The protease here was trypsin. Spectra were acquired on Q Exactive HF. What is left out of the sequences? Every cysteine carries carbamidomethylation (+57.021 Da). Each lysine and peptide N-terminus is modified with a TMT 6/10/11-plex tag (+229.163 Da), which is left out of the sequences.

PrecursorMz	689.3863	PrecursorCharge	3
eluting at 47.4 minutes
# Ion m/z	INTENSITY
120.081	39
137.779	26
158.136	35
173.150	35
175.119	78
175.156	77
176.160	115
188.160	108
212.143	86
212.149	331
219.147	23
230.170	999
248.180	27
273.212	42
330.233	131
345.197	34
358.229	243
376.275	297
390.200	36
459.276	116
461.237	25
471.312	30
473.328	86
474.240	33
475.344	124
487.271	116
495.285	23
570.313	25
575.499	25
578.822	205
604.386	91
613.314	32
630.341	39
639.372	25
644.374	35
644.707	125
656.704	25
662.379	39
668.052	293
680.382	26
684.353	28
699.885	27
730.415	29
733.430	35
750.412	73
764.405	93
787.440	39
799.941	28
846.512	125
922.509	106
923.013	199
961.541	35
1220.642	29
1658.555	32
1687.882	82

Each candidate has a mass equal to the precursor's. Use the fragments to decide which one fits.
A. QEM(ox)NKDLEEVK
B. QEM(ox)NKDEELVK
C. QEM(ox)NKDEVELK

The peptide is QEM(ox)NKDLEEVK (A).

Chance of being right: 99%
Marked peaks:
376.275	y1
475.344	y2
604.386	y3
733.430	y4
846.512	y5
961.541	y6
570.313	y10³⁺
358.229	b1
487.271	b2
1220.642	b6
684.353	b4-CH4SO
330.233	a1
459.276	a2
668.052	precursor-CH4SO³⁺
230.170	tag ion